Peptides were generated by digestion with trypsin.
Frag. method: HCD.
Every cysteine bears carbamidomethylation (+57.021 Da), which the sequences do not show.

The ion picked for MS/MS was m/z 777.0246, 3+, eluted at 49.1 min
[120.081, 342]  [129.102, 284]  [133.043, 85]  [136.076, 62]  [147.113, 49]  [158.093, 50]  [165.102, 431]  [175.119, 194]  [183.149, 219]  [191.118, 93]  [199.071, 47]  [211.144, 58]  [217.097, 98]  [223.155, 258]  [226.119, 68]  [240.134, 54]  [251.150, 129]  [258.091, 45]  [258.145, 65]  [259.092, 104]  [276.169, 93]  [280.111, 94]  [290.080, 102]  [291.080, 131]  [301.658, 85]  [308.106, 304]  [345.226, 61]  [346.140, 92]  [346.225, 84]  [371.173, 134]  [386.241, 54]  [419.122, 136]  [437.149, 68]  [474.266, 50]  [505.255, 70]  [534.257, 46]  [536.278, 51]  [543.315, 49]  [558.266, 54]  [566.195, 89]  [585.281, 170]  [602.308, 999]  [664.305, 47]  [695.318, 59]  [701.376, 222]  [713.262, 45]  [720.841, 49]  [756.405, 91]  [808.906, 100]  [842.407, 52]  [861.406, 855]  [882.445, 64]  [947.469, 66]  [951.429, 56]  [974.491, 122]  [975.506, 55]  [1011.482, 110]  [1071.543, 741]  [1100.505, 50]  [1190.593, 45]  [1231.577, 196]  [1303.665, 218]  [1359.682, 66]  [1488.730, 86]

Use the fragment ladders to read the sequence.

Neutral precursor mass: 2328.052 Da, from m/z 777.0246 at charge 3+.

y series | from C-terminus | start H2O + H+ (19.018):
y1 175.119: +156.101 = R
y3 345.226: +170.107 = a gap that could be A + V, or G + L/I
y4 505.255: +160.029 = C(+57.02)
y5 602.308: +97.053 = P
y6 701.376: +99.068 = V
y7 861.406: +160.030 = C(+57.02)
y8 974.491: +113.085 = L/I
y9 1071.543: +97.052 = P
y10 1231.577: +160.034 = C(+57.02)
y11 1359.682: +128.105 = K
y12 1488.730: +129.048 = E
Subtract the last y ion from the whole peptide (MH+): 840.33 = a gap, left open

Starting from a proton (1.007), the b series reads from the N-terminus:
b2 308.106: +307.099 = a gap that could be C(+57.02) + F
b3 437.149: +129.043 = E
b4 566.195: +129.046 = E
b5 713.262: +147.067 = F

Joining the ladders at b 713.262 and y 1488.730: 128.07 = K

That gives [307.099 Da]EEFKEKCPLCVPC[170.107 Da]R; these steps do not settle the rest. I and L are not distinguished.

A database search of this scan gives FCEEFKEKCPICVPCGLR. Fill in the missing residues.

307.099 Da is FC[Carbamidomethyl], whose residues add up to 307.099.
170.107 Da is GL, whose residues add up to 170.106.
Whole peptide: calculated 2328.052 Da, measured 2328.052.

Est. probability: 99%
Marked peaks: y1 at 175.119; y3 at 345.226; y4 at 505.255; y5 at 602.308; y5(2+) at 301.658; y6 at 701.376; y7 at 861.406; y8 at 974.491; y9 at 1071.543; y9(2+) at 536.278; y10 at 1231.577; y11 at 1359.682; y12 at 1488.730; y13(2+) at 808.906; y14(2+) at 882.445; y16(2+) at 1011.482; b2 at 308.106; b3 at 437.149; b4 at 566.195; b5 at 713.262; y1-NH3 at 158.093; y5-NH3 at 585.281; a2 at 280.111; int. PI-CO at 183.149; int. PI at 211.144; int. KE-H2O at 240.134; int. CP at 258.091; int. KE at 258.145; int. EE at 259.092; int. FK at 276.169; int. CE at 290.080; int. CPI at 371.173; int. KEK at 386.241; int. CEE at 419.122; int. EEFK at 534.257; imm. F at 120.081; imm. C(cam) at 133.043